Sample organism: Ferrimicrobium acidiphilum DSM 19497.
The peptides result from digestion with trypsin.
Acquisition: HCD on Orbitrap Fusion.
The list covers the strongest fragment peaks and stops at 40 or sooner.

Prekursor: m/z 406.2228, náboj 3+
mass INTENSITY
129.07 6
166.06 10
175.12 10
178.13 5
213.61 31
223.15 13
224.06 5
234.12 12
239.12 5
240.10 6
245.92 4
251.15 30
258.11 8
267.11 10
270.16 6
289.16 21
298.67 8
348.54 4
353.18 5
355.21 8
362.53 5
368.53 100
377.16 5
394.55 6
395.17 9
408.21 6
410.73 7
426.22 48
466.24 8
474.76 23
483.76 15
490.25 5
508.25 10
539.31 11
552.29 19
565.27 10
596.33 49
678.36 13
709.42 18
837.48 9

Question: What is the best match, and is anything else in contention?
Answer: LHEQLGLHNR
Match probability: 0.99

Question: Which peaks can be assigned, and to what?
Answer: 175.12 y1, 213.61 y3++, 223.15 a2, 239.12 int. HE-CO, 240.10 int. EQ-H2O, 251.15 b2, 258.11 int. EQ, 267.11 int. HE, 270.16 y4++, 289.16 y2, 298.67 y5++, 355.21 y6++, 368.53 y9+++, 377.16 int. HEQ-H2O, 395.17 int. HEQ, 408.21 y3-H2O, 410.73 y7-NH3++, 426.22 y3, 474.76 y8-H2O++, 483.76 y8++, 490.25 b4-H2O, 508.25 b4, 539.31 y4, 552.29 y9++, 596.33 y5, 678.36 b6, 709.42 y6, 837.48 y7